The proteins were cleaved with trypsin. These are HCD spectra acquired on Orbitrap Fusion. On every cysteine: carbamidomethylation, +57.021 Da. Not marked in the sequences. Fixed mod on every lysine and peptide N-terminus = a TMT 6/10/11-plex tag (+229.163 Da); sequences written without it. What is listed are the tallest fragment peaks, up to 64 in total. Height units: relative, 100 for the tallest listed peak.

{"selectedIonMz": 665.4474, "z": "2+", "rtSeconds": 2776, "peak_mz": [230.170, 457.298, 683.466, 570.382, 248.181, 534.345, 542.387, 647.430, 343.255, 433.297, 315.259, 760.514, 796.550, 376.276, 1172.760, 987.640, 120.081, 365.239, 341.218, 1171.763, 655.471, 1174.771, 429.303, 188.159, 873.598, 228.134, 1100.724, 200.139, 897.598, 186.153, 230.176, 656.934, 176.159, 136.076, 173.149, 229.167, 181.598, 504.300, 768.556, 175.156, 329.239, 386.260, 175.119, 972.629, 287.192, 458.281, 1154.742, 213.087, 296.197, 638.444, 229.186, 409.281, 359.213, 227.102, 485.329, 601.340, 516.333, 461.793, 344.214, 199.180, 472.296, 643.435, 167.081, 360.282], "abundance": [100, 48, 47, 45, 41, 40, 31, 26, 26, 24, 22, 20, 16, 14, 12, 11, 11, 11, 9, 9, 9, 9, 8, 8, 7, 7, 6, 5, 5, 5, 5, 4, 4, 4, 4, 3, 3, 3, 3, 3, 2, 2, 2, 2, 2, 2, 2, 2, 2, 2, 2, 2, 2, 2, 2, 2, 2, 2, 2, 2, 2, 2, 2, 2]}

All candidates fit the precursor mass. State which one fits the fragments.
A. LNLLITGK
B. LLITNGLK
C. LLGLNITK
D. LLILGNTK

Option: A; peptide: LNLLITGK. Matches (b and y ions) = 13 for A, 3 for B, 3 for C and 3 for D.

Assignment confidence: firm, 99%
Explained peaks:
cleaved tag 230.170
b2 457.298
b4 683.466
b3 570.382
y3 534.345
a3 542.387
y4 647.430
b1 343.255
y2 433.297
a1 315.259
y5 760.514
b5 796.550
y1 376.276
y7 987.640
int. NLL 341.218
a4 655.471
a2 429.303
y6 873.598
int. NL 228.134
int. NL-CO 200.139
b6 897.598
precursor-NH3 2+ 656.934
a5 768.556
y3-H2O 516.333